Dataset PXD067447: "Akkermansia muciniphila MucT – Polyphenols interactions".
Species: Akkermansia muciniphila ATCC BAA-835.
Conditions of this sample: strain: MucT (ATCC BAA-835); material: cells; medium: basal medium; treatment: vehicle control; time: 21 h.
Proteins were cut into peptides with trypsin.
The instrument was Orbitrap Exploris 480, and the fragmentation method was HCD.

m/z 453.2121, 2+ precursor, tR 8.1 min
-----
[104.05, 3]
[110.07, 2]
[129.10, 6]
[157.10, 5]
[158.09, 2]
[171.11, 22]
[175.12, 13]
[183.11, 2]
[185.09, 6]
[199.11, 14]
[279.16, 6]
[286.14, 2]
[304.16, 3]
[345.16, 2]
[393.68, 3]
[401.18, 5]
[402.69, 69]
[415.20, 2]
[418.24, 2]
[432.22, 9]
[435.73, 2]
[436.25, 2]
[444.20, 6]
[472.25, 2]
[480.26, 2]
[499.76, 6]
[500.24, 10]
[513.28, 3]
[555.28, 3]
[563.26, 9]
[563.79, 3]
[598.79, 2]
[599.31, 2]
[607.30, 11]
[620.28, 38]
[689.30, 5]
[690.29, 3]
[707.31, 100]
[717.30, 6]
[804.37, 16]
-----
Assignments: y1 +R at 175.12, y2 +E at 304.16, y3 +Q at 432.22, y4 +M at 563.26, y5 +G at 620.28, y6 +S at 707.31, y7 +P at 804.37, y7^2+ at 402.69, b2 +TP at 199.11, b3 +S at 286.14, y1-NH3 at 158.09, y3-NH3 at 415.20, y6-H2O at 689.30, y6-H2O^2+ at 345.16, y7-H2O^2+ at 393.68, a2 at 171.11, precursor-H2O^2+ at 444.20, internal PS-CO at 157.10, internal PS at 185.09, imm M at 104.05
First choice: TPSGMQER (99%)
Modified residues: none
Monoisotopic mass: 904.4073 Da
Precursor error: +2.6 ppm
Bonds covered: 7 of 7
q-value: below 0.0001
Source protein: Efflux transporter, RND family, MFP subunit (Amuc_1939, B2UNN6)
Measured neutral mass: 904.410 Da
Order not shown by the fragments: none